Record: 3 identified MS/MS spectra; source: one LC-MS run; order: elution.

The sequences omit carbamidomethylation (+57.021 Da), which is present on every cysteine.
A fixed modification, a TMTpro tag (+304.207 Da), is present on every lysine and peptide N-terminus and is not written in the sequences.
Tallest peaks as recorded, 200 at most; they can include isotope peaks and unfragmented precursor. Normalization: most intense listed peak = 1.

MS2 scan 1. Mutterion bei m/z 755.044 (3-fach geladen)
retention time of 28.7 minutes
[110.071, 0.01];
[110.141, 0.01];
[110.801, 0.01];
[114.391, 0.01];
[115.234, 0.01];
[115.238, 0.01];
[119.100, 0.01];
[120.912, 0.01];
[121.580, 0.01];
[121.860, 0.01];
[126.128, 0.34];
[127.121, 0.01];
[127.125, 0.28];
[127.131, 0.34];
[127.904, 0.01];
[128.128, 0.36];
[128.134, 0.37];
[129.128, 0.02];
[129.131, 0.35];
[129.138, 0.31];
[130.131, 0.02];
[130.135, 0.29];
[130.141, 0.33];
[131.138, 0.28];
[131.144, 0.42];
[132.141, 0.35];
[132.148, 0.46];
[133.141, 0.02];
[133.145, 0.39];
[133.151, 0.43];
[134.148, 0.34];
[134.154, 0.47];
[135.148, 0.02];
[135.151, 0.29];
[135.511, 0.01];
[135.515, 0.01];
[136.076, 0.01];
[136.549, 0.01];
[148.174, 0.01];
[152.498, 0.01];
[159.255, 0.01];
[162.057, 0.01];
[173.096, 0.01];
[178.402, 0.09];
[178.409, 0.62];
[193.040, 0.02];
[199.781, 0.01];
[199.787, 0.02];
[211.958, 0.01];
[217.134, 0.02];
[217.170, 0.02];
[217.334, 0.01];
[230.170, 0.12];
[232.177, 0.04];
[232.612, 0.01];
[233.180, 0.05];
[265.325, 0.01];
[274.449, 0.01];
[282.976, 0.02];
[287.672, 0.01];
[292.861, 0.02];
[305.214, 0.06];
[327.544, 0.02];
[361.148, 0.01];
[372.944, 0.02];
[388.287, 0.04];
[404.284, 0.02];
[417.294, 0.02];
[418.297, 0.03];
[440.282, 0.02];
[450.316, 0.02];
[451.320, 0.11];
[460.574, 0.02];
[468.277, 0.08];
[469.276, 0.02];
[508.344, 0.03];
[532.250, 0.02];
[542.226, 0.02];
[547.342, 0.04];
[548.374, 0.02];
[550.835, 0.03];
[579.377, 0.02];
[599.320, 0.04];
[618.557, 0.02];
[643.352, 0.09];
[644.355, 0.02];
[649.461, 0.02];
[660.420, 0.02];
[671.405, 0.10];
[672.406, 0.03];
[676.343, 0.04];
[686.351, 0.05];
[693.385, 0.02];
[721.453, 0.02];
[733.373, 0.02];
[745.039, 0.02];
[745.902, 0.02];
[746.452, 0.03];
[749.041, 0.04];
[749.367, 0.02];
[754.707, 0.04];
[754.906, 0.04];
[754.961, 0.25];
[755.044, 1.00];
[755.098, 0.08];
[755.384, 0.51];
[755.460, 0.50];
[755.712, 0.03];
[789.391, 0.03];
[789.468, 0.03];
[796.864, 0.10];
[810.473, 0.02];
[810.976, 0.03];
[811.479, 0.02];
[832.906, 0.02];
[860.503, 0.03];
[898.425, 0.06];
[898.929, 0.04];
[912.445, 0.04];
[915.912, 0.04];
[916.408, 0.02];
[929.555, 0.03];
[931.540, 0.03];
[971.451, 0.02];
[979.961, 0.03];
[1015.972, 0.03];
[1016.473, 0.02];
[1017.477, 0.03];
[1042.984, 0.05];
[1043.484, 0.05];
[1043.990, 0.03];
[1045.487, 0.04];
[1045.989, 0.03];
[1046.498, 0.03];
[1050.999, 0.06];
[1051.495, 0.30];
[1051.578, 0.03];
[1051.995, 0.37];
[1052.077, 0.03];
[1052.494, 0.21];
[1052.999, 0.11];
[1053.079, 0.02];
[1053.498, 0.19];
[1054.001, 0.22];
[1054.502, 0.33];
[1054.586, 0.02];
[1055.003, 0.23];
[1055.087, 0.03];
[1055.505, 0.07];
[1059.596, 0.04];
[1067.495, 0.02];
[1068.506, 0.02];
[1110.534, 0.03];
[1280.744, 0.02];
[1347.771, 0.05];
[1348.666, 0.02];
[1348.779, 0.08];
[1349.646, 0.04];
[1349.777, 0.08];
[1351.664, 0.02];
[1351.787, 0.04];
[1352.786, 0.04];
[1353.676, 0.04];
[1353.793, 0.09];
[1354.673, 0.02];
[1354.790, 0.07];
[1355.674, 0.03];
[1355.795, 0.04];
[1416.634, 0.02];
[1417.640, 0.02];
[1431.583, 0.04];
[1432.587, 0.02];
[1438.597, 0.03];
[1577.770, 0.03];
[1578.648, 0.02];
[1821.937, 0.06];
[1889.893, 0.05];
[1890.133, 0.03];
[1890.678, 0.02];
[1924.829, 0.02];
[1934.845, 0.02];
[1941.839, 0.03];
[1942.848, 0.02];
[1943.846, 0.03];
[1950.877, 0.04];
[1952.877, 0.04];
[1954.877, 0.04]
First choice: YMSPEQISSQDYGK, carrying a sodium ion in place of a proton (+21.982 Da) at an undetermined site
Confidence in the match: 90%
Close rivals: none in contention
Source protein: Interferon-induced, double-stranded RNA-activated protein kinase (EIF2AK2, P19525)
Location: 454-467
Labelled peaks: reporter (126.13), reporter (127.12), reporter (127.13), reporter (127.13), reporter (128.13), reporter (128.13), reporter (129.13), reporter (129.13), reporter (129.14), reporter (130.13), reporter (130.14), reporter (130.14), reporter (131.14), reporter (131.14), reporter (132.14), reporter (132.15), reporter (133.14), reporter (133.15), reporter (133.15), reporter (134.15), reporter (134.15), reporter (135.15), reporter (135.15), immonium Y (136.08), intact tag (305.21), a1 (440.28), y1 (451.32), b1 (468.28), b1 iso1 (469.28), y2 (508.34), b2 (599.32), y3 (671.41), y3 iso1 (672.41), y9++ (676.34), b3 (686.35), prec-H2O+++ (749.04), prec+++ (755.04), prec+++ iso1 (755.38), prec+++ iso2 (755.71), y11++ (789.39), y12++ (832.91), y13++ (898.43), y13++ iso1 (898.93), b5 (912.45), y7 (1110.53), y11 (1577.77)

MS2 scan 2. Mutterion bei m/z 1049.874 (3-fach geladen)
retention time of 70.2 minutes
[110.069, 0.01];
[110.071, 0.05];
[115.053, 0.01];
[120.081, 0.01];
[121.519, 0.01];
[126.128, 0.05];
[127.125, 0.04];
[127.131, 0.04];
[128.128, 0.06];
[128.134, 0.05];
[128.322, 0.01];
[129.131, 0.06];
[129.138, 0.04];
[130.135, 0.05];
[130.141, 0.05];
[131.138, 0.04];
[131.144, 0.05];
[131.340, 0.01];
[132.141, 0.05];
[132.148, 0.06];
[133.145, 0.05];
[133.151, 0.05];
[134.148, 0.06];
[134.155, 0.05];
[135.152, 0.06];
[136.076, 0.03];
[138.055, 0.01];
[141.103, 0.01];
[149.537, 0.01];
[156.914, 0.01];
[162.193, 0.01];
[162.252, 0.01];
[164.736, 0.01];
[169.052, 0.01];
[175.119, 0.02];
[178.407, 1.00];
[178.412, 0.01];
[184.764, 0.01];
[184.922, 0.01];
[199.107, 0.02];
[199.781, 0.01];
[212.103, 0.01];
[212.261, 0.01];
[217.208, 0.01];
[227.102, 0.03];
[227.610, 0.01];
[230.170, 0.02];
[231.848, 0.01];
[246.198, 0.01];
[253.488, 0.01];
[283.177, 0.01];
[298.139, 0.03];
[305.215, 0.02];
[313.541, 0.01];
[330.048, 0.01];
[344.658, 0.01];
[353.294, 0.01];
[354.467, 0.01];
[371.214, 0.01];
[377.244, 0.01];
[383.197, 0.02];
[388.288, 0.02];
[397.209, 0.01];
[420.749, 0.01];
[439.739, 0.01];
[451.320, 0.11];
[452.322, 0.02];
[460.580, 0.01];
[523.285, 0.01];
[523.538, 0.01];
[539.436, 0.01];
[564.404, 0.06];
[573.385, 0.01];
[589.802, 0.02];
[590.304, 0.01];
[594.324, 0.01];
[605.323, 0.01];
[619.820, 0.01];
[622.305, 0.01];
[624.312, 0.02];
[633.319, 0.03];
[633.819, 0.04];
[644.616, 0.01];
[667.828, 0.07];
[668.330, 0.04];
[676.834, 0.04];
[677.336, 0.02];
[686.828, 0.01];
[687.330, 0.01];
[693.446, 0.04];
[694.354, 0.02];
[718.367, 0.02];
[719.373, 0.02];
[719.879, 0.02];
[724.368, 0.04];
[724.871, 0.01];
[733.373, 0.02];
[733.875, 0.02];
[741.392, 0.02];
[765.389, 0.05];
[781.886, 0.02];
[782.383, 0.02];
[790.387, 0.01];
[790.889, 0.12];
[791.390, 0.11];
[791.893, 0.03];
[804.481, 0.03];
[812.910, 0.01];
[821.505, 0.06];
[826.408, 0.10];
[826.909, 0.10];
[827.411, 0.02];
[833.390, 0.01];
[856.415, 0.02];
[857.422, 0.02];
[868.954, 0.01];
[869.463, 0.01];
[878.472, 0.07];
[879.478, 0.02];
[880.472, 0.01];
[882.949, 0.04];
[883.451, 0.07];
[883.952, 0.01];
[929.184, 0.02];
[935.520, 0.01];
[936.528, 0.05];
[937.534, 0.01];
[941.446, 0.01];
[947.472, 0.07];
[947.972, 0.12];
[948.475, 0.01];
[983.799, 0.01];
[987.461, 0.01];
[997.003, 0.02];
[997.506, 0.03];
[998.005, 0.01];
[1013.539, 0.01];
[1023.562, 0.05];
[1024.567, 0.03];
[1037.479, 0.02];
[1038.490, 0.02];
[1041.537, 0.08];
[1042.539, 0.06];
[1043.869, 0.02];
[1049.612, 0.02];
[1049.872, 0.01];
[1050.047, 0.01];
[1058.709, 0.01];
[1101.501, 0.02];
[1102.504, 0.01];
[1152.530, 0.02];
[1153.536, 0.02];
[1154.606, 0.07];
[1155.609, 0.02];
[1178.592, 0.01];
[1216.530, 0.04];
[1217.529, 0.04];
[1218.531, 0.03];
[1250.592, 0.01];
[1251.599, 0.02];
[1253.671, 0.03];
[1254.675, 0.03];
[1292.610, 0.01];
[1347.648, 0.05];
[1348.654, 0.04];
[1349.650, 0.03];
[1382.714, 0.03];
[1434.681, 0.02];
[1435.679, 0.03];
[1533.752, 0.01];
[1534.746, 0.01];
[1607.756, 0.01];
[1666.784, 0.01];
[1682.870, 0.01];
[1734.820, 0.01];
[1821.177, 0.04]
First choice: CTQALYHSSIDALEVMSDQELK with an M+1 precursor
Confidence in the match: 99%
Close rivals: none in contention
Formula: C123[13C]14H222N30[15N]4O45S2
Share of listed intensity explained: 57%
Backbone bonds with an ion: 19 of 21
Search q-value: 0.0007
Source protein: Tyrosine--tRNA ligase, mitochondrial (YARS2, Q9Y2Z4)
Location: 369-390
Stretches of unproven order: C1-Q3
Labelled peaks: immonium H (110.07), reporter (126.13), reporter (127.13), reporter (127.13), reporter (128.13), reporter (128.13), reporter (129.13), reporter (129.14), reporter (130.14), reporter (130.14), reporter (131.14), reporter (131.14), reporter (132.14), reporter (132.15), reporter (133.15), reporter (133.15), reporter (134.15), reporter (134.16), reporter (135.15), immonium Y (136.08), intact tag (305.22), y1 (451.32), y1 iso1 (452.32), y2 (564.40), b7++ (589.80), b7++ iso1 (590.30), b8-H2O++ (624.31), b8++ (633.32), b8++ iso1 (633.82), b9-H2O++ (667.83), b9-H2O++ iso1 (668.33), b9++ (676.83), b9++ iso1 (677.34), y3 (693.45), b3 (694.35), b10-H2O++ (724.37), b10-H2O++ iso1 (724.87), b10++ (733.37), b10++ iso1 (733.88), b4 (765.39), b11-H2O++ (781.89), b11-NH3++ (782.38), b11++ (790.89), b11++ iso1 (791.39), b11++ iso2 (791.89), y4-NH3 (804.48), y4 (821.51), b12++ (826.41), b12++ iso1 (826.91), b12++ iso2 (827.41), b5 (878.47), b5 iso1 (879.48), b13++ (882.95), b13++ iso1 (883.45), b13++ iso2 (883.95), y5 (936.53), y5 iso1 (937.53), b14++ (947.47), b14++ iso1 (947.97), b14++ iso2 (948.48), b15++ (997.00), b15++ iso1 (997.51), b15++ iso2 (998.01), a6 (1013.54), y6 (1023.56), y6 iso1 (1024.57), b6 (1041.54), b6 iso1 (1042.54), prec-NH3+++ (1043.87), y7 (1154.61), y7 iso1 (1155.61), b7 (1178.59), y8 (1253.67), y8 iso1 (1254.68), y9 (1382.71)

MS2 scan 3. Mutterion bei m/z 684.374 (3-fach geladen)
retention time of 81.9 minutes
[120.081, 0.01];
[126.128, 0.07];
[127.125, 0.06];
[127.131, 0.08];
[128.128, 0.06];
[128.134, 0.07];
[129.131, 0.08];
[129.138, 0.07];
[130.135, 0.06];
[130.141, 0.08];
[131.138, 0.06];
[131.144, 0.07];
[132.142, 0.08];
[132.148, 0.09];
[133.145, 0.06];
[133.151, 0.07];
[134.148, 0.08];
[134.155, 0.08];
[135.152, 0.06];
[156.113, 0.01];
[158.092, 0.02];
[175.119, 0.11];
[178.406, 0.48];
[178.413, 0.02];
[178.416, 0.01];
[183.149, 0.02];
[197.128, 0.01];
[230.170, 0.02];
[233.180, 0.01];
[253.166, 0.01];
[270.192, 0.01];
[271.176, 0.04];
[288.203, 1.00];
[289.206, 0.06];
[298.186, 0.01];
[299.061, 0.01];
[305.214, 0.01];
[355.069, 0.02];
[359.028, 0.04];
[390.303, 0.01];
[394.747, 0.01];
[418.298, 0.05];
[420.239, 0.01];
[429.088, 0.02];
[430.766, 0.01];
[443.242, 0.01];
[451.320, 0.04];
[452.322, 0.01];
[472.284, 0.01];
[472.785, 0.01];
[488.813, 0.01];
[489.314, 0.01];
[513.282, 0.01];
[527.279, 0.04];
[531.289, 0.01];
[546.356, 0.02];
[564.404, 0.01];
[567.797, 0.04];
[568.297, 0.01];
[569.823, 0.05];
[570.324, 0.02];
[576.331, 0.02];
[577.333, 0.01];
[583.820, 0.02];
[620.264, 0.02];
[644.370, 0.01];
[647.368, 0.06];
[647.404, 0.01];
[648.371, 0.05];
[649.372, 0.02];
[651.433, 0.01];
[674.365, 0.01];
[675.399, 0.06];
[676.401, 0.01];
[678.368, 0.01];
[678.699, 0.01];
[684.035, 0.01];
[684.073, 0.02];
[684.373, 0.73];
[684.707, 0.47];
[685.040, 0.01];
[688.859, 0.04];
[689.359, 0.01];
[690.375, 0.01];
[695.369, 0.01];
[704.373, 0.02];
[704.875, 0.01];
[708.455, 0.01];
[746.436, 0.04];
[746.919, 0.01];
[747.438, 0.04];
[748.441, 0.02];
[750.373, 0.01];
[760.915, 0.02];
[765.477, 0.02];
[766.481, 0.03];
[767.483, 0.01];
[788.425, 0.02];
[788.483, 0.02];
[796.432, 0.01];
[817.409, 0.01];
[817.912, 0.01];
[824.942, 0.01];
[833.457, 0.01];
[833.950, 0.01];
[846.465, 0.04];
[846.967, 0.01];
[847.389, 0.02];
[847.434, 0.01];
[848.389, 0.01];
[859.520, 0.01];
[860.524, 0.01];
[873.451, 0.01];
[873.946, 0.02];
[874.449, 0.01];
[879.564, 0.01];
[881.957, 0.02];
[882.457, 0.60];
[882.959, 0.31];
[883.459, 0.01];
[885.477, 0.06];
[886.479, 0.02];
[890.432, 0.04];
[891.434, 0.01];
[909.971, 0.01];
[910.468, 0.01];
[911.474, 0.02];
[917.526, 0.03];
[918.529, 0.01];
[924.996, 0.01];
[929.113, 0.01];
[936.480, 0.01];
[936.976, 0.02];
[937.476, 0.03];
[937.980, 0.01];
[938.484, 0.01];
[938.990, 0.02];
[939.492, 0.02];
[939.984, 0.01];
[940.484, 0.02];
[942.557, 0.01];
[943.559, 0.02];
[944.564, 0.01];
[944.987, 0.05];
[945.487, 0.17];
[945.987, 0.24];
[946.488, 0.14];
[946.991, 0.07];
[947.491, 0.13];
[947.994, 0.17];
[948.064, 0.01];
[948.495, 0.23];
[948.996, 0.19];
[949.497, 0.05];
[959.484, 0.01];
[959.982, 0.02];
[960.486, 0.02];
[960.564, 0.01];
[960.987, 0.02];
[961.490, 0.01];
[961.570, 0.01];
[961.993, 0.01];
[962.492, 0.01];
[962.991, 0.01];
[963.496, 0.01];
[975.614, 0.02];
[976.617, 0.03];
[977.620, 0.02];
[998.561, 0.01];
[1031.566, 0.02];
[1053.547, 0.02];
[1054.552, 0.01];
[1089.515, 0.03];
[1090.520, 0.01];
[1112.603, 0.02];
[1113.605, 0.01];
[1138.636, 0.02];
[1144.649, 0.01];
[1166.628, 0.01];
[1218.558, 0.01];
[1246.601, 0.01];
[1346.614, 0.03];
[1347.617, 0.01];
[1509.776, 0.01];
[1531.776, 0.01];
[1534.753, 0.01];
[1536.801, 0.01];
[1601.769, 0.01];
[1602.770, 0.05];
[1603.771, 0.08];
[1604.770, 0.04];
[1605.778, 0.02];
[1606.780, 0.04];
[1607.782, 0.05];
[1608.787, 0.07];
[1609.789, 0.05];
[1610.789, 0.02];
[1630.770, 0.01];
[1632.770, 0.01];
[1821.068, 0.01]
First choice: IQELENLPGSLAGDLR with a sodium ion in place of a proton (+21.982 Da); the site is not settled
Confidence in the match: 90%
Close rivals: none in contention
Source protein: SWI/SNF-related matrix-associated actin-dependent regulator of chromatin subfamily A member 4 (SMARCA4, P51532)
Location: 382-397
Labelled peaks: reporter (126.13), reporter (127.13), reporter (127.13), reporter (128.13), reporter (128.13), reporter (129.13), reporter (129.14), reporter (130.14), reporter (130.14), reporter (131.14), reporter (131.14), reporter (132.14), reporter (132.15), reporter (133.15), reporter (133.15), reporter (134.15), reporter (134.16), reporter (135.15), y1-NH3 (158.09), y1 (175.12), y2-H2O (270.19), y2-NH3 (271.18), y2 (288.20), y2 iso1 (289.21), intact tag (305.21), a1 (390.30), b1 (418.30), y9++ (443.24), y5-H2O (513.28), y5 (531.29), b2 (546.36), y6 (644.37), a3 (647.40), b3 (675.40), b3 iso1 (676.40), prec-H2O+++ (678.37), prec-H2O+++ iso1 (678.70), prec+++ (684.37), prec+++ iso1 (684.71), prec+++ iso2 (685.04), y13++ (688.86), y13++ iso1 (689.36), y8 (788.43), b4 (788.48), y15++ (817.41), y15++ iso1 (817.91), y9 (885.48), y9 iso1 (886.48), y10 (998.56), b6 (1053.55), b6 iso1 (1054.55), y11 (1112.60), y11 iso1 (1113.61), a7 (1138.64), b7 (1166.63), y12-NH3 (1246.60)

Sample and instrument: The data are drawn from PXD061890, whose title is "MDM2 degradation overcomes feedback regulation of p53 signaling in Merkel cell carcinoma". Biological source: Homo sapiens. The study tests whether degrading MDM2 (KTX-049, KT-253) activates p53 more potently than inhibiting it (DS-3032) in Merkel cell carcinoma. In this dataset, virus-positive MCC cell lines MKL-1 and WaGa were treated in triplicate with DMSO, KTX-049 or DS-3032 for 1 or 24 h. Their proteomes were profiled by TMT multiplexing, with each run being one fraction of a cell-line plex. Digest: trypsin. Note that the data were acquired on Orbitrap Fusion Lumos with HCD fragmentation.